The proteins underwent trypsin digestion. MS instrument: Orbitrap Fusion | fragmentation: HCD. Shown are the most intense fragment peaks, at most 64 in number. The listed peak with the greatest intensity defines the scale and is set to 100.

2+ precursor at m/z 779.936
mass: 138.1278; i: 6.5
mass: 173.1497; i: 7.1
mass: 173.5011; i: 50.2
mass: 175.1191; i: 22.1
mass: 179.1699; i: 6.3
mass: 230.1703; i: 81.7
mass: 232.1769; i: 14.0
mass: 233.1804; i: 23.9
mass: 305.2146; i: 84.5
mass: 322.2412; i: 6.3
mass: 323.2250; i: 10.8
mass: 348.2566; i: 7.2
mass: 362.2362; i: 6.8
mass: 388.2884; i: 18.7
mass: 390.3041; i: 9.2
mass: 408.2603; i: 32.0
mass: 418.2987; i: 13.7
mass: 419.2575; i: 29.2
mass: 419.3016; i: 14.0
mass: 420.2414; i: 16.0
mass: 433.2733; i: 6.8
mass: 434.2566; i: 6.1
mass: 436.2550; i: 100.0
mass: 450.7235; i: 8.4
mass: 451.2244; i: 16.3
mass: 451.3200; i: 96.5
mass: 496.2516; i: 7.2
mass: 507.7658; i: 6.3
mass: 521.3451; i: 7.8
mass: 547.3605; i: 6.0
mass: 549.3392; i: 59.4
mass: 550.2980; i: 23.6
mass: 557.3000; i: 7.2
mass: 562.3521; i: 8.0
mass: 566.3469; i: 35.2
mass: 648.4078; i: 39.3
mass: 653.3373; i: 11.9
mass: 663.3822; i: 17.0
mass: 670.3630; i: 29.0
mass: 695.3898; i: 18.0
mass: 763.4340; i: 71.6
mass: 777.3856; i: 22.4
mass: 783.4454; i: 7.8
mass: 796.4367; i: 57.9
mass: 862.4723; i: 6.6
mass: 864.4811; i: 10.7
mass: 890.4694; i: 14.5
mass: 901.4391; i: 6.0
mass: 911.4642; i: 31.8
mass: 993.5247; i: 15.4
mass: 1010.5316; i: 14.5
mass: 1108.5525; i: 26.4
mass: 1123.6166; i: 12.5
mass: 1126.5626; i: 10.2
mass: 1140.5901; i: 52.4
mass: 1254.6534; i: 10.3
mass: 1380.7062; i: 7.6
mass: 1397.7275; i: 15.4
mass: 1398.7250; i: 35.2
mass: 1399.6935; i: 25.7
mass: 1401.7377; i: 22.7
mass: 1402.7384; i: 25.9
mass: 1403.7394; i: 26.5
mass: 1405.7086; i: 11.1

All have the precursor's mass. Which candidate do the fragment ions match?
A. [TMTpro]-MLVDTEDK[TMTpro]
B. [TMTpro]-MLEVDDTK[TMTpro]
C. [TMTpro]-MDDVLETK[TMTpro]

A, peptide [TMTpro]-MLVDTEDK[TMTpro]. Counting the matched b and y ions gives 14 for A, 6 for B and 4 for C.

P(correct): 0.99
Interpreted peaks:
451.3200: y1
566.3469: y2
695.3898: y3
796.4367: y4
911.4642: y5
1010.5316: y6
1123.6166: y7
436.2550: b1
549.3392: b2
648.4078: b3
763.4340: b4
864.4811: b5
993.5247: b6
1108.5525: b7
408.2603: a1
521.3451: a2
305.2146: intact tag